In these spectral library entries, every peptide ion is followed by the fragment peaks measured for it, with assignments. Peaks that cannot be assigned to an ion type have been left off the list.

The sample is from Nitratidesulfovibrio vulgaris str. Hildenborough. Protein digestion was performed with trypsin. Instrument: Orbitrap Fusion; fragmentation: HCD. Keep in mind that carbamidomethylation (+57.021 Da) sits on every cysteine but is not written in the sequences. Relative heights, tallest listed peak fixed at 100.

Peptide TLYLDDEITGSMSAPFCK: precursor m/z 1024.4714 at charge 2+
136.0763	26	Imm-Y
187.1452	34	a2
197.1293	17	b2-H2O
215.1402	44	b2
307.1446	20	y2
378.2025	25	b3
405.1608	6	int(PFC)
551.2672	100	y4
622.3039	15	y5
709.3375	19	y6
832.3752	13	b7-H2O
840.3741	16	y7
850.3851	8	b7
927.4143	7	y8
984.4316	30	y9
1085.4783	53	y10
1198.5647	17	y11
1442.6407	7	y13
Posterior probability: 99%

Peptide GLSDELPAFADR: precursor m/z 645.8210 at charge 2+
120.0812	2	Imm-F
143.1185	30	a2
171.1135	17	b2
175.1197	18	y1
201.1237	3	int(LS)
203.0674	10	int(SD)
245.0784	2	int(DE)
314.0998	2	int(SDE-H2O)
330.1663	3	y6-NH3²⁺
332.1091	12	int(SDE)
338.6756	3	y6²⁺
355.1613	3	b4-H2O
361.1855	3	y3
373.1729	2	b4
387.2047	2	int(PAFA)
484.2065	7	b5-H2O
508.2556	2	y4
579.2889	2	y5
597.2910	2	b6-H2O
676.3441	100	y6
789.4290	22	y7
918.4671	11	y8
1033.4967	11	y9
1120.5306	24	y10
Posterior probability: 99%

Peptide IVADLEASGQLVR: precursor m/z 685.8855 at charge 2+
175.1195	9	y1
185.1655	63	a2
213.1606	47	b2
243.1344	5	int(LE)
286.1405	8	int(VAD)
300.1557	8	int(ADL)
399.2237	12	b4
572.3531	27	y5
659.3868	31	y6
730.4235	73	y7
859.4673	73	y8
972.5529	39	y9
1087.5784	50	y10
1158.6172	100	y11
Posterior probability: 99%